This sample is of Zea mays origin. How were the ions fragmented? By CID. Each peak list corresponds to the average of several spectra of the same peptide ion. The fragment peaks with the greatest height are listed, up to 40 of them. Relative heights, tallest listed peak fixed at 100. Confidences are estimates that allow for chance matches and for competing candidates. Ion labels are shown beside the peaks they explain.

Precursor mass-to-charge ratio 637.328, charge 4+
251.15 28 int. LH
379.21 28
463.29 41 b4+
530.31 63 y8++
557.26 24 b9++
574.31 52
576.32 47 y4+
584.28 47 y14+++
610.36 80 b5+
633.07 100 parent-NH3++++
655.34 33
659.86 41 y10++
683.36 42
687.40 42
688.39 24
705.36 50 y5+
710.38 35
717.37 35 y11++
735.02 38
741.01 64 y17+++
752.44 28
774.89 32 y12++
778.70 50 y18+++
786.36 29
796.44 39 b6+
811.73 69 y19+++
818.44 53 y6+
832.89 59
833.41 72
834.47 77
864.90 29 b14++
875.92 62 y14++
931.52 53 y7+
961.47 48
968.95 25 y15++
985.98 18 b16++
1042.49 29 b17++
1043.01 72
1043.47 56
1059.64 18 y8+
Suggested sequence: LVLHFWSDDDC[Carbamidomethyl]VKILELC[Carbamidomethyl]RK (secure, 99%)
PTMs: carbamidomethylation on C11 and carbamidomethylation on C18
Chemical formula: C114H180N30O32S2
Share of listed intensity explained: 60%
Bond coverage: 15 of 19